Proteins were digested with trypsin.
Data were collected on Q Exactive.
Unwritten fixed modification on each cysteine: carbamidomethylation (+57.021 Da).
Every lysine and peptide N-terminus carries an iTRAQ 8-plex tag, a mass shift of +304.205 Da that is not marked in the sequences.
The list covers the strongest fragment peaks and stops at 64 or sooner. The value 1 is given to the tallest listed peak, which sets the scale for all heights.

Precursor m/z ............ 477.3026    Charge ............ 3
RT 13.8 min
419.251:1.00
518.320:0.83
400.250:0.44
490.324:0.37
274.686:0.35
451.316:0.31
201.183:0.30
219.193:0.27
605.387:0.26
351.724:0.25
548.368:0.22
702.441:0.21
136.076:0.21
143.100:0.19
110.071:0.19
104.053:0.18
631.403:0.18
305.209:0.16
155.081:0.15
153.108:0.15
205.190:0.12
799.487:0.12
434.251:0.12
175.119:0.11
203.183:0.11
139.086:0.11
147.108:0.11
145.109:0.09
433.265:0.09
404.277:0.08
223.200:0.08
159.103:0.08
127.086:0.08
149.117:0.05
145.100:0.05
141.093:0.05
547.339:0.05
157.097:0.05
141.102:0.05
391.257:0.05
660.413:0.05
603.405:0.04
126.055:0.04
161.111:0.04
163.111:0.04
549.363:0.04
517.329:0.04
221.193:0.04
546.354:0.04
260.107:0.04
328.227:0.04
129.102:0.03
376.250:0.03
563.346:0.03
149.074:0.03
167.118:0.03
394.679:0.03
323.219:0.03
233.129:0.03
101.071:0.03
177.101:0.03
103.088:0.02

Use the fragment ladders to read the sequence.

The precursor appears at m/z 477.3026 with charge 3+; its neutral mass is 1428.886 Da.

From a start of water plus a proton (19.018), the y ions read from the C-terminal end:
y1 451.316: +432.298 = K(+304.21)
y2 548.368: +97.052 = P
y3 605.387: +57.019 = G
y4 702.441: +97.054 = P
y5 799.487: +97.046 = P
Gap between the last y ion and the whole peptide (MH+): 630.41 = a gap of unknown composition

b ladder, starting at 1.007 for a proton, read from the N-terminus:
b1 419.251: +418.244 = N with the terminal +304.21
b2 518.320: +99.069 = V
b3 631.403: +113.083 = L/I

Calculated mass 1428.891 Da; matched peptide NVIPPGPK. These steps cannot tell L from I.

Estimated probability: 99%
Peak annotations: 451.32 y1, 548.37 y2, 274.69 y2²⁺, 605.39 y3, 702.44 y4, 351.72 y4²⁺, 799.49 y5, 400.25 y5²⁺, 419.25 b1, 518.32 b2, 631.40 b3, 391.26 a1, 490.32 a2, 603.41 a3, 127.09 internal PG-CO, 155.08 internal PG, 305.21 tag ion